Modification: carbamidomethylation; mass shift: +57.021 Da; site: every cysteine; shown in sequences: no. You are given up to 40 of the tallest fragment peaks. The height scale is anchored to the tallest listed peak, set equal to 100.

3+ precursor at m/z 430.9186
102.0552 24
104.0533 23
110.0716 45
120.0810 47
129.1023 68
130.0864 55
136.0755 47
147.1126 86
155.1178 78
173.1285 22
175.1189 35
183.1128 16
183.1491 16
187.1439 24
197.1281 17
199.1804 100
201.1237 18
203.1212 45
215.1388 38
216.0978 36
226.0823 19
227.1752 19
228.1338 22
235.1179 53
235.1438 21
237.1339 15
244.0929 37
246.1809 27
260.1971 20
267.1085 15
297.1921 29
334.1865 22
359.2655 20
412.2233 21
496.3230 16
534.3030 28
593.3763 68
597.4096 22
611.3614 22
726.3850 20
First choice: LINEIDPHVLK
Assignment confidence: 0.99
Modified residues: none
Calculated mass: 1289.7343 Da
Explained intensity: 42%
Bonds covered: 6 of 10
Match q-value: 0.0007
Stretches of unproven order: N3-D6
Marked peaks:
y1+	147.1126
y2+	260.1971
y3+	359.2655
y4+	496.3230
y5+	593.3763
y5++	297.1921
b2+	227.1752
y1-H2O+	129.1023
y1-NH3+	130.0864
a2+	199.1804
PHV internal	334.1865
imm. E	102.0552
imm. H	110.0716

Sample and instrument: Conditions of this sample: organism: human gut metagenome; material: feces. The protease here was trypsin. Instrument used: Q Exactive HF.